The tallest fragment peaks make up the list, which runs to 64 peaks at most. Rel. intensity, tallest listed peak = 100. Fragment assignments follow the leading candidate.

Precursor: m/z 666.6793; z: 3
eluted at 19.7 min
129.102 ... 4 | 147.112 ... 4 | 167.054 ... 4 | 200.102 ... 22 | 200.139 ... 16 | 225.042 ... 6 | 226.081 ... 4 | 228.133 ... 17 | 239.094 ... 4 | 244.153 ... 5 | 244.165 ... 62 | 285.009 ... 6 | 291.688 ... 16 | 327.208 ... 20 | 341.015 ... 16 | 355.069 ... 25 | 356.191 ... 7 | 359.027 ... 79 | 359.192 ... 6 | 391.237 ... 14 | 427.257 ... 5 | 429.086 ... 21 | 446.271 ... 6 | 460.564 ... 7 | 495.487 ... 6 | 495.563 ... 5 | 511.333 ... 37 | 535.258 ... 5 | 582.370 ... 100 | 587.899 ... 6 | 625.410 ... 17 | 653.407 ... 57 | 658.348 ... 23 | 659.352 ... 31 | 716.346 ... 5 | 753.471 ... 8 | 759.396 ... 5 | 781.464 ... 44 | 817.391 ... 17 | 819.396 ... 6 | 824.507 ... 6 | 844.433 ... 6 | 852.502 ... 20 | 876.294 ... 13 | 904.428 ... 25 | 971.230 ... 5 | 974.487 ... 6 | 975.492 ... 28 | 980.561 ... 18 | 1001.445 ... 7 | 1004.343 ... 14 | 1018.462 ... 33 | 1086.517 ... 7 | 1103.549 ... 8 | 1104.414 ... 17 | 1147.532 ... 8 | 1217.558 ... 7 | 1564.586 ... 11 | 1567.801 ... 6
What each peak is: 147.112 (y1); 244.165 (y2); 359.192 (y3); 716.346 (y6); 817.391 (y7); 904.428 (y8); 1018.462 (y9); 1217.558 (y11); 511.333 (b5); 582.370 (b6); 291.688 (b6^2); 653.407 (b7); 781.464 (b8); 391.237 (b8^2); 852.502 (b9); 980.561 (b10); 129.102 (y1-H2O); 1001.445 (y9-NH3); 625.410 (a7); 753.471 (a8); 824.507 (a9); 200.102 (internal-AQ)
Hits:
- RVAALAAQAQNSTEEVDPK | very high
Modifications: none
Elemental formula: C83H140N26O31
Theoretical neutral mass: 1997.0178 Da
Precursor error: -0.9 ppm
Matched intensity: 53%
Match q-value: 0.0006
Taxon: Spironucleus salmonicida
Measured neutral mass: 1997.016 Da

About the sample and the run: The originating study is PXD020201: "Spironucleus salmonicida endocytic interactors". The sample derives from Spironucleus salmonicida. Experimental condition: extract: native anti-HA co-immunoprecipitation eluate. Digested with trypsin. Which instrument? Orbitrap Fusion Lumos.